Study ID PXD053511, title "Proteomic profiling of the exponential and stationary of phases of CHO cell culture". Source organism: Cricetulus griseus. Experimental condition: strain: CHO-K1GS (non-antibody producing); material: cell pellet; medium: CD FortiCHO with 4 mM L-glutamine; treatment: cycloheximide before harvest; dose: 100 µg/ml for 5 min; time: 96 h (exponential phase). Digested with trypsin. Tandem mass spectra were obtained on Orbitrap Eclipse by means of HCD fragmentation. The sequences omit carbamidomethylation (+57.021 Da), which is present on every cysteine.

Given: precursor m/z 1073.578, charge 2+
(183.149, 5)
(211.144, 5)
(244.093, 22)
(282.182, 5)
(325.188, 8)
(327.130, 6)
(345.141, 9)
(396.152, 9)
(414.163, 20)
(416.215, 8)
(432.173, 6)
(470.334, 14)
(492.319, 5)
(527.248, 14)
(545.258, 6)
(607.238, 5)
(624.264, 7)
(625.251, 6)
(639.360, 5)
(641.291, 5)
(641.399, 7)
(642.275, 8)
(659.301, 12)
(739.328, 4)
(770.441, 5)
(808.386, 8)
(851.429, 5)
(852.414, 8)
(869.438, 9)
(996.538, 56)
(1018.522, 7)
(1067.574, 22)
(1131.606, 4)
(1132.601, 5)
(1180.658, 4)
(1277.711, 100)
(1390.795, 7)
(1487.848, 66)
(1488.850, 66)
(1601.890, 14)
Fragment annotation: 183.149: internal PL-CO; 211.144: internal PL; 244.093: b2+; 282.182: internal PLA; 325.188: internal LNP; 327.130: b3-H2O+; 345.141: b3+; 414.163: b4-H2O+; 416.215: internal TSLN; 432.173: b4+; 470.334: y4+; 492.319: internal PLPLA; 527.248: b5-H2O+; 545.258: b5+; 624.264: internal PEEGNP; 639.360: y12++; 641.291: b6-H2O+; 641.399: y6+; 642.275: b6-NH3+; 659.301: b6+; 739.328: b7-NH3+; 770.441: y7+; 851.429: b8-H2O+; 852.414: b8-NH3+; 869.438: b8+; 996.538: y9+; 1067.574: y10+; 1132.601: b11-H2O+; 1180.658: y11+; 1277.711: y12+; 1390.795: y13+; 1487.848: y14+; 1488.850: y14+ iso1; 1601.890: y15+
Peptide call: NETSLNPLPLAPEEGNPLLK (99%)
Chemical formula: C95H156N24O32
Calculated monoisotopic mass: 2145.1317 Da
Bonds covered: 13 of 19
Observed mass: 2145.141 Da
Order not shown by the fragments: N1-E2, P12-E13, G15-N16, P17-K20